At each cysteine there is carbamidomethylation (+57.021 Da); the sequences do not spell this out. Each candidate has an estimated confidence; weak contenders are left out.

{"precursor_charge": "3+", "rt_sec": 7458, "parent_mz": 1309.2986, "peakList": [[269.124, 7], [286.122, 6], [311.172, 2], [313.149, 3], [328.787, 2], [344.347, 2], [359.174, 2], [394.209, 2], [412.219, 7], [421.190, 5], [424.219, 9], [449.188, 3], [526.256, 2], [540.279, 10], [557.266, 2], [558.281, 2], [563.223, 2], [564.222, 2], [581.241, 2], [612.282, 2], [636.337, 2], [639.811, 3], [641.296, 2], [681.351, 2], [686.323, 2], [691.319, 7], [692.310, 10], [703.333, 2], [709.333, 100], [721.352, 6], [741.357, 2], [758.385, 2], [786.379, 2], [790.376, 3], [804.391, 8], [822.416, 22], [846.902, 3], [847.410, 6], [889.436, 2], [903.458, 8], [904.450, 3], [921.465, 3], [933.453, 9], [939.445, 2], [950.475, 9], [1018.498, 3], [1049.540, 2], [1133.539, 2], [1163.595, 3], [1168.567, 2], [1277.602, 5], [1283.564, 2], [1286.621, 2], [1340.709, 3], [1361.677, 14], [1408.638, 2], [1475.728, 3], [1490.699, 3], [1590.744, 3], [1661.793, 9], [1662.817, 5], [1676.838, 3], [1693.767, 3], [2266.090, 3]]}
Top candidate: LGGTTQYTVNNQMVNATLMNIADNPTNVQLPGMYNK
Confidence: 0.90
Molecular formula: C167H269N47O56S3 | Calculated monoisotopic mass: 3924.8808 Da | Precursor mass error: -1.7 ppm | Intensity explained: 74% | Backbone bonds with an ion: 16 of 35 | Neutral mass: 3924.874 Da | Order not shown by the fragments: L1-Q6, T8-V9, N10-Q12, V14-I21, P25-T26, G32-M33, Y34-K36
Explained peaks: int(PGM) (286.122) | b4-H2O (311.172) | int(NPT) (313.149) | int(QMV) (359.174) | b5-H2O (412.219) | y3 (424.219) | b6-H2O (540.279) | b6 (558.281) | int(PGMYN) (563.223) | y5 (612.282) | y12++ (681.351) | y6-NH3 (692.310) | b7-H2O (703.333) | y6 (709.333) | b7 (721.352) | b8-H2O (804.391) | y7 (822.416) | b9-H2O (903.458) | b9-NH3 (904.450) | b9 (921.465) | y8-NH3 (933.453) | y8 (950.475) | b10-NH3 (1018.498) | y9 (1049.540) | y10 (1163.595) | b12 (1277.602) | y12 (1361.677) | b13 (1408.638) | y13 (1475.728) | b14-NH3 (1490.699) | y14 (1590.744) | y15 (1661.793)

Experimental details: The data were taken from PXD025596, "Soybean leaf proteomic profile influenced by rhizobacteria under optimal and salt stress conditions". The material is from Glycine max. Sample details: material: leaf; setting: growth chamber, vermiculite; time: 28 days after planting. Protease used: trypsin. Spectra were acquired on Q Exactive HF.